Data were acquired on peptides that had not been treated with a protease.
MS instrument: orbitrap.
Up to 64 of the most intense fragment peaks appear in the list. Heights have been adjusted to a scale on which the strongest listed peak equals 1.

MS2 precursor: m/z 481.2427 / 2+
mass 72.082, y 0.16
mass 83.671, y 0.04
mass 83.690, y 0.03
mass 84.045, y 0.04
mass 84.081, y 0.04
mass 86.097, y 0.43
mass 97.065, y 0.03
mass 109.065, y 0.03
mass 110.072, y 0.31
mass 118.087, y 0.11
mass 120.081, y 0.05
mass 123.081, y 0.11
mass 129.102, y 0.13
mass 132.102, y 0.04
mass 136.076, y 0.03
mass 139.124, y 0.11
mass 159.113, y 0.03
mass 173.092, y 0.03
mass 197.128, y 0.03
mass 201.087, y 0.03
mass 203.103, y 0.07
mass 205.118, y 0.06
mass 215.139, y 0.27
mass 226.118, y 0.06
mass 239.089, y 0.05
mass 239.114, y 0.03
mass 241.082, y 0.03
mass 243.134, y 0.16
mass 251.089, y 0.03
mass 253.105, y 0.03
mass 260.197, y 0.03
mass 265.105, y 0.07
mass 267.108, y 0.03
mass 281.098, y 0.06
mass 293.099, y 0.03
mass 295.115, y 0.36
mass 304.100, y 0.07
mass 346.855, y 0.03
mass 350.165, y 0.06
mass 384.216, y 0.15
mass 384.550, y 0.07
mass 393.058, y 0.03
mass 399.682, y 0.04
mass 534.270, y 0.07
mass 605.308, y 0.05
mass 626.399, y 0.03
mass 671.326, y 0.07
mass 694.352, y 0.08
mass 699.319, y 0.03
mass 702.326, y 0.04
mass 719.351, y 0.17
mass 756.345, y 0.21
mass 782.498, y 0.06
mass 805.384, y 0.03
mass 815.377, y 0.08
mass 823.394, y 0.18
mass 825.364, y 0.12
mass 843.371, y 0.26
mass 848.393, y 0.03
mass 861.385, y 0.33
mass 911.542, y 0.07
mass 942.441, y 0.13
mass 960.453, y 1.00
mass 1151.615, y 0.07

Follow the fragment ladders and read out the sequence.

With m/z 481.2427 and charge 2+, the precursor has a neutral mass of 960.471 Da.

The y ions, taken from the C-terminus, build up from water plus a proton (19.018):
y1 132.102: +113.084 = L/I
y2 260.197: +128.095 = K
y? 534.270: +274.073 = an unresolved gap
y? 605.308: +71.038 = A
y? 719.351: +114.043 = N
y? 848.393: +129.042 = E
Step from the final y ion to the whole peptide (MH+): 113.09 = L/I

The steps fix LENA<274.073>KL, where a mass stands for residues that they leave open. L stands for leucine or isoleucine, which have the same mass.

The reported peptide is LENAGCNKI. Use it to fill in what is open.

274.073: GCN, 274.074 by calculation
The peptide's calculated mass is 960.470 Da.

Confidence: 0.99
Peak assignments: 84.045 imm E-H2O; 84.081 imm K-NH3; 86.097 imm L/I; 132.102 y1; 215.139 a2; 243.134 b2; 260.197 y2; 534.270 y5; 605.308 y6; 702.326 y7-NH3; 719.351 y7; 848.393 y8